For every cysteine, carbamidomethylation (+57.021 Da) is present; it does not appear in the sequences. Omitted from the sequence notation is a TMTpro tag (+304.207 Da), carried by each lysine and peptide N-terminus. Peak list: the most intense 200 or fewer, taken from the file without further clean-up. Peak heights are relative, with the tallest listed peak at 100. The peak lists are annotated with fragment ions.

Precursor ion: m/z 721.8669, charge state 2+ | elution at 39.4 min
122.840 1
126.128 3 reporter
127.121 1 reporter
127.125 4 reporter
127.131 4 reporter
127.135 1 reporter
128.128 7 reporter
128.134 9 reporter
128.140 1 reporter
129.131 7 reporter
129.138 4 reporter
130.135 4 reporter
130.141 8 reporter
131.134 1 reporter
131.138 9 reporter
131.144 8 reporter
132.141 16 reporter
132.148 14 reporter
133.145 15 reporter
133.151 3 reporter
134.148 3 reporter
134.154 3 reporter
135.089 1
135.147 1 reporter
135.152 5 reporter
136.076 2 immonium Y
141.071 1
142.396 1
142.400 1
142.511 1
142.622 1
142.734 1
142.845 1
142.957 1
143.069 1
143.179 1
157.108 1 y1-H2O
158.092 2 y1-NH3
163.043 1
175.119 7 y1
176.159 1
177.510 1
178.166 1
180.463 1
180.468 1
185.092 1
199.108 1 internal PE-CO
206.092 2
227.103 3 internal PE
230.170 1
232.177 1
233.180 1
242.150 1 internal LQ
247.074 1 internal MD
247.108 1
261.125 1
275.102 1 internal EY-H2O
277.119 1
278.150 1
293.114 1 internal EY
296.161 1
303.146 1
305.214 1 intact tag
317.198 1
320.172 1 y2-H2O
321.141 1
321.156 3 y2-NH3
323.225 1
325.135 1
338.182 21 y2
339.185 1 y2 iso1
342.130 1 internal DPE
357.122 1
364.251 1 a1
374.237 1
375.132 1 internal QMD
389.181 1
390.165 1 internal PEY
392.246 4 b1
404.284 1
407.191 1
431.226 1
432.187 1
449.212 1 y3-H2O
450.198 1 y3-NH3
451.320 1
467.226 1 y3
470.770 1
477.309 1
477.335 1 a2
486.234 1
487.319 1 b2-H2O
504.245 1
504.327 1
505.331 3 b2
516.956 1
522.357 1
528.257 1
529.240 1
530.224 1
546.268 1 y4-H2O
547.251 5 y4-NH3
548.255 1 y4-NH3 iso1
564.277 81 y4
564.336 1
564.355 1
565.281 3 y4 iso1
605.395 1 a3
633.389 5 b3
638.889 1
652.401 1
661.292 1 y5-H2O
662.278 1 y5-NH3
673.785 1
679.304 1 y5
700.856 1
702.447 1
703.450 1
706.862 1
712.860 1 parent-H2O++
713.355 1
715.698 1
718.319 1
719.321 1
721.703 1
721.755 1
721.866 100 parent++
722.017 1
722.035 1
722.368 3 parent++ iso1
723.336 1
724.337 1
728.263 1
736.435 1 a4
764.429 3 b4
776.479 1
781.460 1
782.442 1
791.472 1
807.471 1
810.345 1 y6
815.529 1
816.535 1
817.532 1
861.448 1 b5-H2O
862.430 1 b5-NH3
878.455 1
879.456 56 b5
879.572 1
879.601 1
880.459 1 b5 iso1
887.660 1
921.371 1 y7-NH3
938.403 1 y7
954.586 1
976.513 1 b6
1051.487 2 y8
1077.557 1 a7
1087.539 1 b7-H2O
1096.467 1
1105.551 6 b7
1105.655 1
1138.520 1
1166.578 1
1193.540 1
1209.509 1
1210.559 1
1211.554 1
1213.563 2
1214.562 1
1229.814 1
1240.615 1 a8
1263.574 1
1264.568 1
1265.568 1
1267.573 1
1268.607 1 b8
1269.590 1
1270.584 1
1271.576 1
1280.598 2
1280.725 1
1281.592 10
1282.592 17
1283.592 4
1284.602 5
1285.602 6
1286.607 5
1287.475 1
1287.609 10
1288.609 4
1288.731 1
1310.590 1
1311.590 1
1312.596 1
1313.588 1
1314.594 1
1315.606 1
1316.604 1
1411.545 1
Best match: SLQMDPEYR
Estimated confidence: near certain, 99%
Formula: C56[13C]7H100N14[15N]2O20S; Theoretical neutral mass: 1441.7196 Da; Precursor mass error: -0.2 ppm; Cleavages seen: 8 of 8; From protein: Vesicle-fusing ATPase (Nsf, P46460); Location: 717-725; Species: Mus musculus; Specificity: one end was not made by the enzyme; Order not fixed by the main ion series: none

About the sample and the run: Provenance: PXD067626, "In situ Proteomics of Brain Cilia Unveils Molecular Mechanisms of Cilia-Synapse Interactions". Material from Mus musculus was analysed. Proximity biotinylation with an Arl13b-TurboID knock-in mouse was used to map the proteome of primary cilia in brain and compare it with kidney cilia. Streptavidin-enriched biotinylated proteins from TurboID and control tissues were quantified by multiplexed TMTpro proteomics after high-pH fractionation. Experimental condition: extract: streptavidin-enriched biotinylated proteins; fraction: fraction 11. Proteins were cut into peptides with trypsin. Fragmentation: HCD.